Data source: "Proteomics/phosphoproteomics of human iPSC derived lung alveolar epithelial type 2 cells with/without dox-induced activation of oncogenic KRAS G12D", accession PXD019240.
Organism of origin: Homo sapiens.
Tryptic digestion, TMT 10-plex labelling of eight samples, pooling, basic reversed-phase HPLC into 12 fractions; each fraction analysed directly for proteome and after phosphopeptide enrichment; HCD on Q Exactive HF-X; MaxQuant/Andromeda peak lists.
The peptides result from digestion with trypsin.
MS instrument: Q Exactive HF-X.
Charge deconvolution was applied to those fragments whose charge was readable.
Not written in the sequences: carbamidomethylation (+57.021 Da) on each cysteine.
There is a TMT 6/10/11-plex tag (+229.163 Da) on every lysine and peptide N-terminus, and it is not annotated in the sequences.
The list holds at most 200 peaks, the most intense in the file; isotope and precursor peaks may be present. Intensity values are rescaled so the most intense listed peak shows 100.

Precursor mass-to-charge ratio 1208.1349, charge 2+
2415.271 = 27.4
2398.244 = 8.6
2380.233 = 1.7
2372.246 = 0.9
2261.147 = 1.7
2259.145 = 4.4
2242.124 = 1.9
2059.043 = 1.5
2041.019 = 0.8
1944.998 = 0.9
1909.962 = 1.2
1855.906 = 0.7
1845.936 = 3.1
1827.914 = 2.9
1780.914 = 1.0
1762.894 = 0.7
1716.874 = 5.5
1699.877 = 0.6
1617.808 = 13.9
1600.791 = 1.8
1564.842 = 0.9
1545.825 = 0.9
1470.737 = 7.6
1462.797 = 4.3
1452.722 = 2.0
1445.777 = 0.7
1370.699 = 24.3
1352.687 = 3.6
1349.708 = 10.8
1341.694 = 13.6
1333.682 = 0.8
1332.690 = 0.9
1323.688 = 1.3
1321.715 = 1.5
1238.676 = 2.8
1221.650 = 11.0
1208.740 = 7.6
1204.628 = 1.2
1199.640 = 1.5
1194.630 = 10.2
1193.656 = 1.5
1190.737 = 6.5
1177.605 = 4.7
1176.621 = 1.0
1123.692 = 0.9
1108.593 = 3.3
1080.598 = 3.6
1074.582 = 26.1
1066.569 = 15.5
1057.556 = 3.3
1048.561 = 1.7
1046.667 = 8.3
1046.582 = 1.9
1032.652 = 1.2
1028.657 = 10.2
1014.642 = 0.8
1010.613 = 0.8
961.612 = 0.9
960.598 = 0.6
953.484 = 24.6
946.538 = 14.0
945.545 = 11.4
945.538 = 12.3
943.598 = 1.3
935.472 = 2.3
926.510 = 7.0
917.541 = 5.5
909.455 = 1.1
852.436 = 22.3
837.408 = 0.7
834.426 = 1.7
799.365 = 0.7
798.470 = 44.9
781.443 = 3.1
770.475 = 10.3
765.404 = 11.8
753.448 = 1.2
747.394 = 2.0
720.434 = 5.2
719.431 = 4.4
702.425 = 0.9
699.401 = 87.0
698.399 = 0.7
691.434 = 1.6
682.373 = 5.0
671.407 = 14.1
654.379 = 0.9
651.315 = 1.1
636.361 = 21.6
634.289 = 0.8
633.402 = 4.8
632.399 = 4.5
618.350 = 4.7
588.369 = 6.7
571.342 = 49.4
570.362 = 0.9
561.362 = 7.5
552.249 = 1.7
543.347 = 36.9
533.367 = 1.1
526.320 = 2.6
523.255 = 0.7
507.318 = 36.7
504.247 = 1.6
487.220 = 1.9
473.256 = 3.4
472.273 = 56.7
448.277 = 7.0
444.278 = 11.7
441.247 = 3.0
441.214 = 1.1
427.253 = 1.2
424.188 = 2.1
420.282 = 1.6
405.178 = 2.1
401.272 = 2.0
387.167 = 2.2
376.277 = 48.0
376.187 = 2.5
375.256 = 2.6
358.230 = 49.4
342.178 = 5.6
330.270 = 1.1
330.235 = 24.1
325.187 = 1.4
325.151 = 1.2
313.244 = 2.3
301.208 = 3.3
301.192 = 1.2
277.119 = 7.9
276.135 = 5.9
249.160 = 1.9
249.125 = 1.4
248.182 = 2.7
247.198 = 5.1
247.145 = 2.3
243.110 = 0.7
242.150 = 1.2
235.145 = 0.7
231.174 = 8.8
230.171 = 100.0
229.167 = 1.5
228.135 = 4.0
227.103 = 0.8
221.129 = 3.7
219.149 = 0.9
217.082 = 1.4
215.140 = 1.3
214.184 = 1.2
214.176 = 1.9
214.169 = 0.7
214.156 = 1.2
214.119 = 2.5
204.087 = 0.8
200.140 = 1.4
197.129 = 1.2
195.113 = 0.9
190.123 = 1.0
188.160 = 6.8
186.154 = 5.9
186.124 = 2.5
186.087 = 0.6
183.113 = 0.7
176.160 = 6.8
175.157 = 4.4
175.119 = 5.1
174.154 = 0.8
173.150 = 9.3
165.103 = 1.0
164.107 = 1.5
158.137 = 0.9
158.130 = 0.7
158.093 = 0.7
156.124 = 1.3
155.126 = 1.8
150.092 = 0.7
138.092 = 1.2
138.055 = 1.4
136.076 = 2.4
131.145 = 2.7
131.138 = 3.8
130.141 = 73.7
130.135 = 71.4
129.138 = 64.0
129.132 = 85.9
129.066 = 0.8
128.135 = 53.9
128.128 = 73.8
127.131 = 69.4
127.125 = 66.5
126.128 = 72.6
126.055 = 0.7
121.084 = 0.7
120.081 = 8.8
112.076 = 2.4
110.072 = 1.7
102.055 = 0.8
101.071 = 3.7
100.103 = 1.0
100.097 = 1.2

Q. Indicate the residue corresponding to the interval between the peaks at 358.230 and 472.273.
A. The match is asparagine (N): gap 114.043, residue mass 114.043.

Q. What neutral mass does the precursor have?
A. Subtract 1.00728 from the m/z and multiply the result by 2: 2414.255 Da.

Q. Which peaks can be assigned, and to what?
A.
  230.17 tag ion
  699.40 b4
  129.13 reporter ion
  128.13 reporter ion
  130.14 reporter ion
  126.13 reporter ion
  130.14 reporter ion
  127.13 reporter ion
  127.13 reporter ion
  129.14 reporter ion
  472.27 b2
  128.14 reporter ion
  358.23 b1
  571.34 b3
  376.28 y1
  798.47 b5
  543.35 a3
  507.32 y2
  2415.27 parent
  1074.58 b7
  953.48 y6
  330.24 a1
  852.44 y5
  636.36 y3
  1066.57 y7
  671.41 a4
  946.54 b6 M+1
  1617.81 y11
  1341.69 y9
  945.54 b6
  765.40 y4
  444.28 a2
  1221.65 b8
  1349.71 b9
  770.48 a5
  1194.63 y8
  120.08 F immonium
  231.17 tag ion M+1
  277.12 int FE
  1470.74 y10
  276.14 int FQ
  342.18 int NVQ
  917.54 a6
  1716.87 y12
  682.37 b4-NH3
  1177.61 y8-NH3
  618.35 y3-H2O
  1462.80 b10
  228.14 int VQ
  131.14 reporter ion
  101.07 Q immonium
  1057.56 b7-NH3
  781.44 b5-NH3
  441.25 int NVQV
  1827.91 y13-NH3
  131.15 reporter ion
  376.19 int VFE
  186.12 int NV-CO
  214.12 int NV
  247.15 int VF
  935.47 y6-H2O
  387.17 int EFQ-H2O
  405.18 int EFQ
  424.19 int FEF
  747.39 y4-H2O
  1452.72 y10-H2O
  1046.58 a7
  1600.79 y11-NH3
  552.25 int FEFQ
  834.43 y5-H2O
  1048.56 y7-H2O
  504.25 int QVFE
  1321.72 a9
  1193.66 a8
  249.13 int FE-CO
  217.08 int SE
  200.14 int VQ-CO
  215.14 int LT
  1323.69 y9-H2O
  197.13 int LT-H2O
  214.16 int QL-CO
  242.15 int QL
  1204.63 b8-NH3
  1176.62 y8-H2O
  219.15 int VF-CO
  1332.69 b9-NH3
  1545.83 b11-H2O
  2041.02 y15-NH3
  1333.68 b9-NH3 M+1
  102.06 E immonium
  523.26 int VFEF
  1445.78 b10-NH3
  121.08 F immonium M+1
  1762.89 b13-NH3

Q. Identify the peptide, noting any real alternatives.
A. QNVQVFEFQLTSEEMK (99%)

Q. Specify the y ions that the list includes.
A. y1, y2, y3, y4, y5, y6, y7, y8, y9, y10, y11 and y12.

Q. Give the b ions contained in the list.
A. b1, b2, b3, b4, b5, b6, b7, b8, b9 and b10.

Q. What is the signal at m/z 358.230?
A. The m/z 358.230 peak is b1, meaning the first residue (Q), charge 1+.

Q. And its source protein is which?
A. Aldo-keto reductase family 1 member C1 (AKR1C1, Q04828), residues 279 to 294; it is shared, with other genes numbering 1.